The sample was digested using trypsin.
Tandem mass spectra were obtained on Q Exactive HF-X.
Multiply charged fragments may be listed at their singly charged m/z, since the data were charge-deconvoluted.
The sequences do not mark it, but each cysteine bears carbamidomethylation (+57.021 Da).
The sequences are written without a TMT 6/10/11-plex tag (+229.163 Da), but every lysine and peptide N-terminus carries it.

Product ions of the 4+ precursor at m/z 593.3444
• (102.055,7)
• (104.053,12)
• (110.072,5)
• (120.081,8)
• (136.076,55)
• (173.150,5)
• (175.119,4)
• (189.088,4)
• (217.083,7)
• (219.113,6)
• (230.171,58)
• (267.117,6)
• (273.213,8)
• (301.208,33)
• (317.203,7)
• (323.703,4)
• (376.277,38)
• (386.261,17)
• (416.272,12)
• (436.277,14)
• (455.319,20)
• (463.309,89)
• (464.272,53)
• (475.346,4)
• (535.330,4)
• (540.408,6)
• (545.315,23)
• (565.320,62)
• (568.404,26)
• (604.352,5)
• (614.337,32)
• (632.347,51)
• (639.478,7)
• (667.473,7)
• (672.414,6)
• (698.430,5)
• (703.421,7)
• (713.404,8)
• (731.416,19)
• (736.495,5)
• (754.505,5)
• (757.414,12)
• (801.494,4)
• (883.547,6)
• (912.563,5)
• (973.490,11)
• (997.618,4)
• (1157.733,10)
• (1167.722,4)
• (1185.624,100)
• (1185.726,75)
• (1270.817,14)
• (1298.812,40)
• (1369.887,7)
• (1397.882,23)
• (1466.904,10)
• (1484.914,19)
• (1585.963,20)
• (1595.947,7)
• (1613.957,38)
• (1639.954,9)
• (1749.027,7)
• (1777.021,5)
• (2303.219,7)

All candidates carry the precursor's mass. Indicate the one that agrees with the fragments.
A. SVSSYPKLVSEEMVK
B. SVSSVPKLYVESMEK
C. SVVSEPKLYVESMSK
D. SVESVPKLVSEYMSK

It is D, SVESVPKLVSEYMSK.

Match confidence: 99%
Fragment matches:
  102.055 Imm-E
  104.053 Imm-M
  136.076 Imm-Y
  189.088 internal-ES-CO
  217.083 internal-ES
  230.171 intact tag
  317.203 b1
  376.277 y1
  416.272 b2
  455.319 internal-PK
  463.309 y2
  545.315 b3
  568.404 internal-PKL
  604.352 a4
  614.337 b4-H2O
  632.347 b4
  667.473 internal-VPKL
  703.421 a5
  713.404 b5-H2O
  731.416 b5
  754.505 internal-PKLVS
  757.414 y4
  883.547 internal-PKLVSE
  973.490 y6
  1157.733 a7
  1167.722 b7-H2O
  1185.726 b7
  1270.817 a8
  1298.812 b8
  1369.887 a9
  1397.882 b9
  1466.904 b10-H2O
  1484.914 b10
  1585.963 a11
  1595.947 b11-H2O
  1613.957 b11
  1639.954 y10
  1749.027 a12
  1777.021 b12